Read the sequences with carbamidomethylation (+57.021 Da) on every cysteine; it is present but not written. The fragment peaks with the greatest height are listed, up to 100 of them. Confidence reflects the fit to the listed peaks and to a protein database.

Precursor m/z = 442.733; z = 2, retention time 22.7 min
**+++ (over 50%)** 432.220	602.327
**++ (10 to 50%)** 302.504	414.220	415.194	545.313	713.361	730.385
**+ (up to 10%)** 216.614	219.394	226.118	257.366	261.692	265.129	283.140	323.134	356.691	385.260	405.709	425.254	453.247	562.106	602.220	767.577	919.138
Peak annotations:
y4: 432.220
y4^2: 216.614
y6: 602.327
y7: 730.385
y8^2: 414.220
b3: 283.140
b5: 453.247
y4-NH3: 415.194
y7-NH3: 713.361
y7-H2O^2: 356.691
y8-NH3^2: 405.709
b3-H2O: 265.129
b4-NH3: 323.134
a5: 425.254
internal PQ: 226.118
Ranking:
1) GPQGLP(ox)GSR (70%)
Neutral mass: 883.451 Da

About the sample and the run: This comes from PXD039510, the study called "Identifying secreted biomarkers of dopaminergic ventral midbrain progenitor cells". Sample source (organism): Homo sapiens. The proteins underwent trypsin digestion. Dissociation method: HCD.